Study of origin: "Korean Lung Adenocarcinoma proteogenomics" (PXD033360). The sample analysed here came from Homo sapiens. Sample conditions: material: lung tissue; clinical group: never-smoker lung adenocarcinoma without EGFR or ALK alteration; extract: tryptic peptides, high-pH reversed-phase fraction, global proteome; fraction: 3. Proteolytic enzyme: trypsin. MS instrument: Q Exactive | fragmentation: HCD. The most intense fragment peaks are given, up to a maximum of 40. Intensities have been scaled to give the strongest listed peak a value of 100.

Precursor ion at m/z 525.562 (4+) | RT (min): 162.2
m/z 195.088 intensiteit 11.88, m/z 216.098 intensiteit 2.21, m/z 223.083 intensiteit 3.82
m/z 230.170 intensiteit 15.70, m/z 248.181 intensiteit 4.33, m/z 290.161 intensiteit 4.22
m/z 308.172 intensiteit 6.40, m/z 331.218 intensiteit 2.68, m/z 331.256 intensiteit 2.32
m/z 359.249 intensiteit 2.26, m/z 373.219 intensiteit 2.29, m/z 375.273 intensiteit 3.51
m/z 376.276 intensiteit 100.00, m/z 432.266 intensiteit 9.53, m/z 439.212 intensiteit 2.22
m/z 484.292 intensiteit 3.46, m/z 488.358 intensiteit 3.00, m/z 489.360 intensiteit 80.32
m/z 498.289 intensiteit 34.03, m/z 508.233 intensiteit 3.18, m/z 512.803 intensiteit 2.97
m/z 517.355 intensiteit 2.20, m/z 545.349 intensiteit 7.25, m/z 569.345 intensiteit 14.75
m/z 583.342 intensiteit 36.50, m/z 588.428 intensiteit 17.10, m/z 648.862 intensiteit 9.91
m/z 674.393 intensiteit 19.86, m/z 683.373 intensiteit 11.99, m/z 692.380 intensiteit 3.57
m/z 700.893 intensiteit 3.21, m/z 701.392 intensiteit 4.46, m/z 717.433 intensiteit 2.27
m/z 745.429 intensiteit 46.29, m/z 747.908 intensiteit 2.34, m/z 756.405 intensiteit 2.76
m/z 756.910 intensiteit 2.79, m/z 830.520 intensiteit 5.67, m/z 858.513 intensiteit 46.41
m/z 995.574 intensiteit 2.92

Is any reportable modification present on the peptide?
Yes, it is modified: a TMT 6/10/11-plex tag on the N-terminus and a TMT 6/10/11-plex tag on K15.

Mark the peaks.
y1 = 376.276 | y2 = 489.360 | y3 = 588.428 | b1 = 331.218 | b2 = 432.266 | b3 = 545.349 | b4 = 674.393 | b5 = 745.429 | b6 = 858.513 | b7 = 995.574 | b7 2+ = 498.289 | b9 2+ = 583.342 | b10 2+ = 648.862 | b11 2+ = 692.380 | b12 2+ = 756.405 | y1-NH3 = 359.249 | b11-H2O 2+ = 683.373 | a3 = 517.355 | a5 = 717.433 | a6 = 830.520 | int HG = 195.088 | int SQ = 216.098 | int IHG = 308.172 | int HGLM = 439.212 | tag ion = 230.170 | b12 2+ M+1 = 756.910

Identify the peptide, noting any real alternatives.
{"[TMT6plex]-TTIEAIHGLMSQVIK[TMT6plex]": "secure, 99%"}

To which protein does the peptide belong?
COP9 signalosome complex subunit 5 (COPS5, Q92905), residues 310 to 324.

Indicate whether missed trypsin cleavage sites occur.
No.